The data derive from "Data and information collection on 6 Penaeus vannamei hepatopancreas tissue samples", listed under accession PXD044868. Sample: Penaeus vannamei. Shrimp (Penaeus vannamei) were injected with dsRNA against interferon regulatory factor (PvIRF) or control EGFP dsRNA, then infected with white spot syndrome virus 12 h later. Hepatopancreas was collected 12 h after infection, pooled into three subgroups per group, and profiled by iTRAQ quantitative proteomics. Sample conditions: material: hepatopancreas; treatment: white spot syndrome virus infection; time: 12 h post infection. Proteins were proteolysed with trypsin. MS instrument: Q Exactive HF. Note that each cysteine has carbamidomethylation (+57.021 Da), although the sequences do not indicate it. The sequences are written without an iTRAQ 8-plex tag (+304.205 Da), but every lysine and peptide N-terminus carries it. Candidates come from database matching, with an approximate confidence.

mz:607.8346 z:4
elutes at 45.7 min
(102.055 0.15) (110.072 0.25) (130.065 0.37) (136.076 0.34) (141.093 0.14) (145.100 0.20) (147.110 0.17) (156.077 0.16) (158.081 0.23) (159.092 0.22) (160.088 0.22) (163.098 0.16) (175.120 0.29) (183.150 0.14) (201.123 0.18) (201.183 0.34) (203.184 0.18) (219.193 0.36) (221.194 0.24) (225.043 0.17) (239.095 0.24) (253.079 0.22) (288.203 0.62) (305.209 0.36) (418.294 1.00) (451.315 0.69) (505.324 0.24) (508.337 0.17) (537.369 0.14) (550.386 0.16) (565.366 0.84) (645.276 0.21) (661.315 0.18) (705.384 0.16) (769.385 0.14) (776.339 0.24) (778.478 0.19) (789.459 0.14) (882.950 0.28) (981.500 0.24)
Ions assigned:
- y1, 175.12
- y2, 288.20
- y5, 661.32
- y6, 776.34
- y10++, 769.39
- y13++, 882.95
- b1, 418.29
- b2, 565.37
- b5, 778.48
- a2, 537.37
- imm. E, 102.06
Hits:
* LFVGGIKDDVDEEDLR	firm
Mods: only the fixed ones | Molecular formula: C93[13C]14H174N26[15N]2O35 | Theoretical neutral mass: 2427.3107 Da | Bond coverage: 9 of 15 | Order not shown by the fragments: K7-V10, E12-D14